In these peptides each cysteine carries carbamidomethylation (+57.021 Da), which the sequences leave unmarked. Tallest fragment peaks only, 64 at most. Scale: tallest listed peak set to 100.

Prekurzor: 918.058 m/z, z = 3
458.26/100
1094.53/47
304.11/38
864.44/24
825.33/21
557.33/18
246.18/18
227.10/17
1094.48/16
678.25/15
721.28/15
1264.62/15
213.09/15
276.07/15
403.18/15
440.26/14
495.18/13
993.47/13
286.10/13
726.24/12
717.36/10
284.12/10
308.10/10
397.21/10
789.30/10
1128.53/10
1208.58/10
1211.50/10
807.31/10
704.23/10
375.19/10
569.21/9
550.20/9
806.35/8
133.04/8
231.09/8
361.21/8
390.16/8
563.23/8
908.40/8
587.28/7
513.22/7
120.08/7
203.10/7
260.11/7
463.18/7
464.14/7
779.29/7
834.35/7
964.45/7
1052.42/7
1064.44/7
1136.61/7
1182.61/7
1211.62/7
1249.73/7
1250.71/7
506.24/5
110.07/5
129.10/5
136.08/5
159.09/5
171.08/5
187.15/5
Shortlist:
1. STDVCDFPEYCNGITEFCVPDVK	0.99
Theoretical neutral mass: 2751.1503 Da
Backbone bonds with an ion: 13 of 22
Neutral mass: 2751.152 Da
Order taken from the database: S1-D3, C5-D6, P8-N12, G13-I14, V22-K23
Fragment annotation:
| m/z | ion |
|---|---|
| 120.08 | imm. F |
| 129.10 | y1-H2O |
| 133.04 | imm. C(cam) |
| 136.08 | imm. Y |
| 171.08 | b2-H2O |
| 213.09 | PD internal |
| 227.10 | PE internal |
| 246.18 | y2 |
| 260.11 | VC internal |
| 276.07 | CD internal |
| 286.10 | b3-H2O |
| 304.11 | b3 |
| 361.21 | y3 |
| 375.19 | a4 |
| 403.18 | b4 |
| 440.26 | y4-H2O |
| 458.26 | y4 |
| 550.20 | PEYC internal |
| 557.33 | y5 |
| 678.25 | b6 |
| 717.36 | y6 |
| 807.31 | b7-H2O |
| 864.44 | y7 |
| 964.45 | y16++ |
| 993.47 | y8 |
| 1094.53 | y9 |
| 1264.62 | y11 |

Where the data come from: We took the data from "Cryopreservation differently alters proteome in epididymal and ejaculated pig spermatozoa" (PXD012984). Sample: Sus scrofa domesticus. Digest: trypsin. The mass spectrometer used for acquisition was TripleTOF 5600.